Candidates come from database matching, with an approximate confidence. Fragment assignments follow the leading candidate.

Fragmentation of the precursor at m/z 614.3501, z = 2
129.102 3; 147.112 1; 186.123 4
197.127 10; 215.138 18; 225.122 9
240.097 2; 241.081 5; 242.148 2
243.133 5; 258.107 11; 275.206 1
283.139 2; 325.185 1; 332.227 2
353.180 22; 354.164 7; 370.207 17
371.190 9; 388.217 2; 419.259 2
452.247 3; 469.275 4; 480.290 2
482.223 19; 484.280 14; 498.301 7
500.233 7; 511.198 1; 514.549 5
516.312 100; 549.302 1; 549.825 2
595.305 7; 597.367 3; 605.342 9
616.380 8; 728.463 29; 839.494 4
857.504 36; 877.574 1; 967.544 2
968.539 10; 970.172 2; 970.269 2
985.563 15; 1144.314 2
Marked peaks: y1-H2O at 129.10, y1 at 147.11, internal GK at 186.12, internal VP at 197.13, a2 at 215.14, b2-H2O at 225.12, internal QE-H2O at 240.10, internal LQ at 242.15, b2 at 243.13, internal QE at 258.11, y2 at 275.21, y3 at 332.23, b3-H2O at 353.18, b3-NH3 at 354.16, internal PSGK at 370.21, b3 at 371.19, y4 at 419.26, b4-H2O at 482.22, y9-H2O 2+ at 484.28, y5-H2O at 498.30, b4 at 500.23, y5 at 516.31, y10 2+ at 549.83, b5-H2O at 595.31, y6-H2O at 597.37, precursor-H2O 2+ at 605.34, y7 at 728.46, y8-H2O at 839.49, y8 at 857.50, y9-H2O at 967.54, y9-NH3 at 968.54, y9 at 985.56
Assignment: ELQELVPSGKK (99%)
Calculated mass: 1226.6871 Da | Mass error: -1.1 ppm | Explained intensity: 90% | Protein match: Actin (SS50377_15845, V6LIA4) | Location: 317-327 | Precursor neutral mass: 1226.686 Da | Stretches of unproven order: L5-V6

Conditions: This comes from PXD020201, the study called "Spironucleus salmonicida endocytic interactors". The material is from Spironucleus salmonicida. Conditions of this sample: extract: native anti-HA co-immunoprecipitation eluate. Cleavage enzyme: trypsin. Tandem mass spectra were obtained on Orbitrap Fusion Lumos.